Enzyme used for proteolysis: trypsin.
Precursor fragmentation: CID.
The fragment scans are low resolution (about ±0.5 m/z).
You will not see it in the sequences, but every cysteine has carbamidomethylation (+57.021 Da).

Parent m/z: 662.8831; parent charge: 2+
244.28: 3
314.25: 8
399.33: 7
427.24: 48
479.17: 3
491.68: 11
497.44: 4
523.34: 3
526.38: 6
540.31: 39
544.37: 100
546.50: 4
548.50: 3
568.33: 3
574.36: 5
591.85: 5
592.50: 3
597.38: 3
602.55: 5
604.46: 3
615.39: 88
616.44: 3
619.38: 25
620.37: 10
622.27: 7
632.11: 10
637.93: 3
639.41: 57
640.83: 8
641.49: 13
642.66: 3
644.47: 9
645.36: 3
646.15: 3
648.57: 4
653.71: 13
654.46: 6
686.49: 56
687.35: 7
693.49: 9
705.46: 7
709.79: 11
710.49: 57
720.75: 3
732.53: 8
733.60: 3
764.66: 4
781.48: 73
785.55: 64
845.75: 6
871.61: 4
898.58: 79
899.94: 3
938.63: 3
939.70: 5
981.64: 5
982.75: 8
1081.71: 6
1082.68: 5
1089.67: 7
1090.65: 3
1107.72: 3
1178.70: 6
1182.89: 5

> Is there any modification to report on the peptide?
Yes, specifically carbamylation on the N-terminus.

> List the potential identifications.
(+43.01)-VGNIIVAAPTQAK
P(correct): 0.90
Also possible: -

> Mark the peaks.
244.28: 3 [?]
314.25: 8 [b3]
399.33: 7 [a4]
427.24: 48 [b4]
479.17: 3 [?]
491.68: 11 [?]
497.44: 4 [?]
523.34: 3 [b5-NH3]
526.38: 6 [y5-H2O]
540.31: 39 [b5]
544.37: 100 [y5]
546.50: 4 [?]
548.50: 3 [?]
568.33: 3 [?]
574.36: 5 [?]
591.85: 5 [y12++]
592.50: 3 [?]
597.38: 3 [y6-H2O]
602.55: 5 [?]
604.46: 3 [?]
615.39: 88 [y6]
616.44: 3 [y6 isotope]
619.38: 25 [?]
620.37: 10 [?]
622.27: 7 [?]
632.11: 10 [?]
637.93: 3 [?]
639.41: 57 [b6]
640.83: 8 [?]
641.49: 13 [?]
642.66: 3 [?]
644.47: 9 [?]
645.36: 3 [?]
646.15: 3 [?]
648.57: 4 [?]
653.71: 13 [p-H2O++]
654.46: 6 [?]
686.49: 56 [y7]
687.35: 7 [y7 isotope]
693.49: 9 [b7-NH3]
705.46: 7 [?]
709.79: 11 [?]
710.49: 57 [b7]
720.75: 3 [?]
732.53: 8 [?]
733.60: 3 [?]
764.66: 4 [?]
781.48: 73 [b8]
785.55: 64 [y8]
845.75: 6 [?]
871.61: 4 [?]
898.58: 79 [y9]
899.94: 3 [?]
938.63: 3 [?]
939.70: 5 [?]
981.64: 5 [?]
982.75: 8 [?]
1081.71: 6 [?]
1082.68: 5 [?]
1089.67: 7 [b11-H2O]
1090.65: 3 [?]
1107.72: 3 [?]
1178.70: 6 [b12]
1182.89: 5 [?]

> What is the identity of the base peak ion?
m/z 544.37 = y5; the last 5 residues (PTQAK), charge 1+.